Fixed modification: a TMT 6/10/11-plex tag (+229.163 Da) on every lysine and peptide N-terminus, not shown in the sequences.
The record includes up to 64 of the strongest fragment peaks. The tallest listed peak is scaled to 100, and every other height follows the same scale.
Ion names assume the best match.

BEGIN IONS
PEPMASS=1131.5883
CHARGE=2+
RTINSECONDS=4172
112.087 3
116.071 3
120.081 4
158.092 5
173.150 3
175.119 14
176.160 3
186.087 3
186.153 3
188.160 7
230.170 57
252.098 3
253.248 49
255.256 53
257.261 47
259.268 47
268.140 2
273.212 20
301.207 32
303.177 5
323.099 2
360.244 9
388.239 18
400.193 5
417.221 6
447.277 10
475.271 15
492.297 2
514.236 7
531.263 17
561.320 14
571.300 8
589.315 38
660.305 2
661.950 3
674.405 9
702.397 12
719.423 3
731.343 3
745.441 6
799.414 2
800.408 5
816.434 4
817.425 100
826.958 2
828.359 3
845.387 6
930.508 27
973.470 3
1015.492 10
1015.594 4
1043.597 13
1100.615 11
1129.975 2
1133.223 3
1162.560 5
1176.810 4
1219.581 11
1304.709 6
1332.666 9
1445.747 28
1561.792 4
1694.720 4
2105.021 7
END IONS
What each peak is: 112.09 Imm-R-NH3 | 120.08 Imm-F | 158.09 y1-NH3 | 175.12 y1 | 186.09 int. NA | 230.17 tag ion | 273.21 a1 | 301.21 b1 | 303.18 y2 | 360.24 a2 | 388.24 b2 | 400.19 y3-NH3 | 417.22 y3 | 447.28 a3 | 475.27 b3 | 514.24 y4-NH3 | 531.26 y4 | 561.32 a4 | 571.30 b4-H2O | 589.32 b4 | 660.31 y5 | 674.41 a5 | 702.40 b5 | 731.34 y6 | 799.41 b6-H2O | 817.43 b6 | 828.36 y7-NH3 | 845.39 y7 | 930.51 b7 | 1015.49 y9 | 1015.59 a8 | 1043.60 b8 | 1100.62 b9 | 1162.56 y10 | 1219.58 y11 | 1304.71 b11 | 1332.67 y12 | 1445.75 y13
Plausible peptides:
1. ASSNLDLLGFGINAENNQR | 99%
Modifications: only the fixed ones
Calculated monoisotopic mass: 2261.1603 Da
Precursor error: +0.8 ppm
Bond coverage: 18 of 18
Neutral mass: 2261.162 Da
Residues the ladder does not order: none

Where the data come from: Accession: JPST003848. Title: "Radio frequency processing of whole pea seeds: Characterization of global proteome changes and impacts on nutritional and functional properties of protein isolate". Source organism: Lathyrus oleraceus subsp. oleraceus. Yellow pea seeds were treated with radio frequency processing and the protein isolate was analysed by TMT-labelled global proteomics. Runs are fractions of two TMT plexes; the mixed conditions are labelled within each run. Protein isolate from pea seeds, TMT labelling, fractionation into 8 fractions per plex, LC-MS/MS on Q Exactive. Experimental condition: material: seed protein isolate. Protease for the digest: trypsin. Acquisition instrument: Q Exactive.